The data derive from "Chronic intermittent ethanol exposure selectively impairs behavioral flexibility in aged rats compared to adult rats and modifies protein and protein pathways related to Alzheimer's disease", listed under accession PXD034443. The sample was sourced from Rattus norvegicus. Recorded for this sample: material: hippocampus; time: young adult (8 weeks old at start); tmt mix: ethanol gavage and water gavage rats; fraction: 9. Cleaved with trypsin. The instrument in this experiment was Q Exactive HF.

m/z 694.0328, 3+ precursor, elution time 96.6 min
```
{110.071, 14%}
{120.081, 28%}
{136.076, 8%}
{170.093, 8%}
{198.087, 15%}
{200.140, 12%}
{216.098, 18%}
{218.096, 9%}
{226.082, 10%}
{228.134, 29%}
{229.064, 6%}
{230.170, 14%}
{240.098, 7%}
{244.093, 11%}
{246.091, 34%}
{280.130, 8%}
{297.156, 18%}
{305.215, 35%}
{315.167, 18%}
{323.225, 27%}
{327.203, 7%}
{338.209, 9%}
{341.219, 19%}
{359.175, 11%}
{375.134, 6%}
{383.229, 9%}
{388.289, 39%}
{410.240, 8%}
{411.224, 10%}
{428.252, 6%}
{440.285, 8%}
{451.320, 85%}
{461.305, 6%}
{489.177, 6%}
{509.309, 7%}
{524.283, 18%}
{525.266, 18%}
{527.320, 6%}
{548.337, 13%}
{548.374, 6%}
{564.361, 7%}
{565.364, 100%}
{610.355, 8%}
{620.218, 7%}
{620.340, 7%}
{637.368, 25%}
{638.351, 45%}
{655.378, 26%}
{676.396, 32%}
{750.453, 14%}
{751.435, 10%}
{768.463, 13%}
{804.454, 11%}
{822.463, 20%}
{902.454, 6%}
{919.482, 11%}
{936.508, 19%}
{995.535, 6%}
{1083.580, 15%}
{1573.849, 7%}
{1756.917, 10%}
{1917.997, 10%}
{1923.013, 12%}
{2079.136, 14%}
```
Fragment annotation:
198.087	b2-H2O+
200.140	int(LN-CO)
216.098	b2+
218.096	int(MN-CO)
226.082	int(NE-H2O)
228.134	int(LN)
244.093	int(NE)
246.091	int(MN)
297.156	b3-H2O+
305.215	cleaved tag
315.167	b3+
327.203	int(VLN)
341.219	int(LNI)
359.175	int(IMN)
375.134	int(MNE)
410.240	b4-H2O+
411.224	b4-NH3+
428.252	b4+
440.285	int(VLNI)
451.320	y1+
489.177	int(NMNE)
524.283	b5-H2O+
525.266	b5-NH3+
548.337	y2-NH3+
565.364	y2+
637.368	b6-H2O+
638.351	b6-NH3+
655.378	b6+
676.396	y3-NH3+
750.453	b7-H2O+
751.435	b7-NH3+
768.463	b7+
804.454	y4-H2O+
822.463	y4+
919.482	y5-NH3+
936.508	y5+
995.535	b9-H2O+
Proposed peptide: QSVLNIIMNMNEQNK(+304.21), probability 99%
Formula: C81[13C]7H151N23[15N]2O28S2
Mass error: -0.6 ppm
Bonds covered: 9 of 14
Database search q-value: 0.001
From protein: Phosphatidylinositol-3,5-bisphosphate 3-phosphatase MTMR6 (Mtmr6, A0A0G2JXT6)
Protein positions: 548-562
Taxon: Rattus norvegicus
Precursor neutral mass: 2079.077 Da